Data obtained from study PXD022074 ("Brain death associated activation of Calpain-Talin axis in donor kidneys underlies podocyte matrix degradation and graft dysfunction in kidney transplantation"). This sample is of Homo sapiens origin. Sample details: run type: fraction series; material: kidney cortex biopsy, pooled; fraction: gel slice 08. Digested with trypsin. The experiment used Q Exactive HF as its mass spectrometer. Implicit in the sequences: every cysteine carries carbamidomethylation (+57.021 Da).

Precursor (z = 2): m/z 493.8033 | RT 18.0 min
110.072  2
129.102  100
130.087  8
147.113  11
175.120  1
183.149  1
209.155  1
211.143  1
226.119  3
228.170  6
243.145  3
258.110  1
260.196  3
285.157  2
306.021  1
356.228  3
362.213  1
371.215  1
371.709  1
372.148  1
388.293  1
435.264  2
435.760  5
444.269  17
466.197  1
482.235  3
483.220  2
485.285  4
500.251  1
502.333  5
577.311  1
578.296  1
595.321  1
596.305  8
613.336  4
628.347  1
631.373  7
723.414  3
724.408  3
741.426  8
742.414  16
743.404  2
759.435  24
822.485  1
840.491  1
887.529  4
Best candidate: VKQENKLK [high]
Chemical formula: C43H79N13O13 | Theoretical neutral mass: 985.5920 Da | Mass error: +0.0 ppm | Matched intensity: 84% | Bonds covered: 7 of 7 | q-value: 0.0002
Marked peaks:
147.113	y1
260.196	y2
388.293	y3
502.333	y4
631.373	y5
759.435	y6
887.529	y7
444.269	y7++
228.170	b2
356.228	b3
840.491	b7
129.102	y1-H2O
130.087	y1-NH3
741.426	y6-H2O
742.414	y6-NH3
371.215	y6-H2O++
371.709	y6-NH3++
435.264	y7-H2O++
435.760	y7-NH3++
211.143	b2-NH3
822.485	b7-H2O
485.285	prec-NH3++
243.145	NK internal
258.110	QE internal
372.148	QEN internal